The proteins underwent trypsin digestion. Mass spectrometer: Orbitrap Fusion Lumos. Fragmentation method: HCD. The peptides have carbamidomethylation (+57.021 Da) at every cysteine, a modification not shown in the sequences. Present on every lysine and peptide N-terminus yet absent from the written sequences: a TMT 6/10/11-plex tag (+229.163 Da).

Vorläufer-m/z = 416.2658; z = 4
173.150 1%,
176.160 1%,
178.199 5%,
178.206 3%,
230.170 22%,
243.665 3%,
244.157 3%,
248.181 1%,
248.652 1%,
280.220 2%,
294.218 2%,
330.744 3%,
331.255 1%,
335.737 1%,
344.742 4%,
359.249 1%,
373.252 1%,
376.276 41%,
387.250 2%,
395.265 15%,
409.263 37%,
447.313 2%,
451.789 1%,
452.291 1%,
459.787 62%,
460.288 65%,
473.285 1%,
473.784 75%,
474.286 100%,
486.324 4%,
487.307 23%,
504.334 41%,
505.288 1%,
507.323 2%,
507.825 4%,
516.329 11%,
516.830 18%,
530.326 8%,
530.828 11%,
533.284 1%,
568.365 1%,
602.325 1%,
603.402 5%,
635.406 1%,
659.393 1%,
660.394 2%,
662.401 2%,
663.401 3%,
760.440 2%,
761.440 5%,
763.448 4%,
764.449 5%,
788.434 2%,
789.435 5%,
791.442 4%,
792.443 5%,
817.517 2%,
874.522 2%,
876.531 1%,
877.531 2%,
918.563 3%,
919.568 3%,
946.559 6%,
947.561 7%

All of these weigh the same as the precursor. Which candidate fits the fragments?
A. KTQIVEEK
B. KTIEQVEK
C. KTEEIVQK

Answer: C
Compare the matched b and y ions: 3 for A, 3 for B and 10 for C.

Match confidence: firm, 99%
Fragment annotation:
376.276,y1+
504.334,y2+
603.402,y3+
294.218,b1++
344.742,b2++
817.517,b3+
409.263,b3++
946.559,b4+
473.784,b4++
530.326,b5++
359.249,y1-NH3+
486.324,y2-H2O+
487.307,y2-NH3+
244.157,y2-NH3++
335.737,b2-H2O++
918.563,a4+
230.170,cleaved tag